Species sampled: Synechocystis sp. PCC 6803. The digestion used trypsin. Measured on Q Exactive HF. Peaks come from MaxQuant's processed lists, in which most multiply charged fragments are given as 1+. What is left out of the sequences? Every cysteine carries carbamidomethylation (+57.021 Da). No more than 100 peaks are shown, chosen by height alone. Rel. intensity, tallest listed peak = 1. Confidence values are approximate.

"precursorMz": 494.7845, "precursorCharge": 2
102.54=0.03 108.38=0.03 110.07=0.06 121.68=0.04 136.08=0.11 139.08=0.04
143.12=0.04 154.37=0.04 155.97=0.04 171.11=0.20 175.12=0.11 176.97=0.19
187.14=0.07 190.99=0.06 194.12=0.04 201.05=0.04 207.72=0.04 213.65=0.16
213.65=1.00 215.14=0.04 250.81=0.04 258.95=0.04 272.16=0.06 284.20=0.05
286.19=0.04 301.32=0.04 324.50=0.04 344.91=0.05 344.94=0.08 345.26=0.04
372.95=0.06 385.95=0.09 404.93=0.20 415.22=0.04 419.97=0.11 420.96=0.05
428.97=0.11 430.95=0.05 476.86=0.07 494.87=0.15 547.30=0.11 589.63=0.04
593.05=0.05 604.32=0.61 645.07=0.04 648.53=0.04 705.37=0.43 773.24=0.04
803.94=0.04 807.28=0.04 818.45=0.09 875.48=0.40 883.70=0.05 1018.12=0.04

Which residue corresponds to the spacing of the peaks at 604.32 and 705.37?
Observed difference: 101.05. Matching residue: threonine (T). Residue mass: 101.05.

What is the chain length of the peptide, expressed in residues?
10 residues long.

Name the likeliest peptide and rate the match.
{"IGLTGGMAIR": "99%"}

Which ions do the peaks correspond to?
175.12: y1 +R | 547.30: y5 | 604.32: y6 +G | 705.37: y7 +T | 818.45: y8 +L | 875.48: y9 +G | 171.11: b2 +IG | 284.20: b3 +L | 143.12: a2 | 272.16: GLT internal

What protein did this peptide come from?
Slr1512 protein (slr1512, P73953), residues 54 to 63.

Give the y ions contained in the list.
y1, y5, y6, y7, y8 and y9.

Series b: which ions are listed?
b2 and b3.